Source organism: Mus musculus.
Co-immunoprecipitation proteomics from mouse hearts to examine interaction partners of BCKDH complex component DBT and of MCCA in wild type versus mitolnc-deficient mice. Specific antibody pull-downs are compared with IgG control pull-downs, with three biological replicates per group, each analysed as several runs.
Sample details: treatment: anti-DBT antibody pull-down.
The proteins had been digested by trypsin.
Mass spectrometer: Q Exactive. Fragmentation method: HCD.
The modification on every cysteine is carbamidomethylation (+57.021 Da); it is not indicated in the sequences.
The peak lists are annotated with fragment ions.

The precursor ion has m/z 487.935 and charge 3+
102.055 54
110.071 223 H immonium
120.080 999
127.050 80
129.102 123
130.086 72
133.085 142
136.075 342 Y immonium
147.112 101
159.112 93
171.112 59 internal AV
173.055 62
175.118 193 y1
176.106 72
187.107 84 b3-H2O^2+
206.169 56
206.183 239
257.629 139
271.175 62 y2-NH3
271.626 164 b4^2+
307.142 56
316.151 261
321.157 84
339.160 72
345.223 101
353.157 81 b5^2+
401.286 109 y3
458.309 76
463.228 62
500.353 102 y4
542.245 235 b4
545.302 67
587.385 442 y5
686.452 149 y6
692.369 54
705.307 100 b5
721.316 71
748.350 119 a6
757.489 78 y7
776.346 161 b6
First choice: RHPEYAVSVLLR + a sodium ion in place of a proton (+21.982 Da) (site open)
Est. probability: 90%
Could also be: -